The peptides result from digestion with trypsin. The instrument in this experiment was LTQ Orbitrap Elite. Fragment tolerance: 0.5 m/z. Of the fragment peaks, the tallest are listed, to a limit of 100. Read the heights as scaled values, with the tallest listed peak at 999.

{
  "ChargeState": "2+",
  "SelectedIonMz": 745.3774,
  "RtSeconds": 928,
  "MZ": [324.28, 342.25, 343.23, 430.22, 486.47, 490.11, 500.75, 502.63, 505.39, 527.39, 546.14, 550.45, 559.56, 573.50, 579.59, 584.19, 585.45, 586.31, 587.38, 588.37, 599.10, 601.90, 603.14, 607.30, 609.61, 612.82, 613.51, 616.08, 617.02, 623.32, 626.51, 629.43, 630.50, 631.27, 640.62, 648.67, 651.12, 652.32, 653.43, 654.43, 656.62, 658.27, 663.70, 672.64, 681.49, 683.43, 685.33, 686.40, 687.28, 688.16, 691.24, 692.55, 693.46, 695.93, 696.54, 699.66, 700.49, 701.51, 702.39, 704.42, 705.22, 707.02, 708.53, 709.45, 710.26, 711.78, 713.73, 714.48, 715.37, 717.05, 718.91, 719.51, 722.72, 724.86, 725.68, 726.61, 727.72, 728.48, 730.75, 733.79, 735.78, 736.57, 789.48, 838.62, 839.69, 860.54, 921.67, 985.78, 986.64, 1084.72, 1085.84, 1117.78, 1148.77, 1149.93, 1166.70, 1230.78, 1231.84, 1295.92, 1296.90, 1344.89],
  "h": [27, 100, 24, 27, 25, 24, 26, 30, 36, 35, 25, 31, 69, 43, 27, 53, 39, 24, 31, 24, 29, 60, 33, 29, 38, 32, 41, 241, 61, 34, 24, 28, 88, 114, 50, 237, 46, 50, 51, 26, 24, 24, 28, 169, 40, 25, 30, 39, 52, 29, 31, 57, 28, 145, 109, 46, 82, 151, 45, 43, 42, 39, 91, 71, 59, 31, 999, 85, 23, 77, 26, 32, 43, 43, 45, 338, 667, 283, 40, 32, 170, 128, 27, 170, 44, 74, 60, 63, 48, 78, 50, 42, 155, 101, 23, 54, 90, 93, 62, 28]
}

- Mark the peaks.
  486.47: y(4)
573.50: y(5) +S
630.50: y(6) +G
701.51: y(7) +A
838.62: y(8) +H
1148.77: y(10) +YM(+15.99)
1295.92: y(11) +F
648.67: y(11) 2+
342.25: b(3) +GHF
505.39: b(4) +Y
652.32: b(5) +M(+15.99)
789.48: b(6) +H
860.54: b(7) +A
1230.78: b(11)
616.08: b(11) 2+
672.64: b(12) 2+ +L
613.51: y(6)-NH3
324.28: b(3)-H2O
702.39: y(7) isotope
839.69: y(8) isotope
1149.93: y(10) isotope
1296.90: y(11) isotope

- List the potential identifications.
  GHFYM(+15.99)HAGSLLLK (99%)

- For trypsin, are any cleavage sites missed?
  None were missed.

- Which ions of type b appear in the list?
  b3, b4, b5, b6, b7, b11 and b12.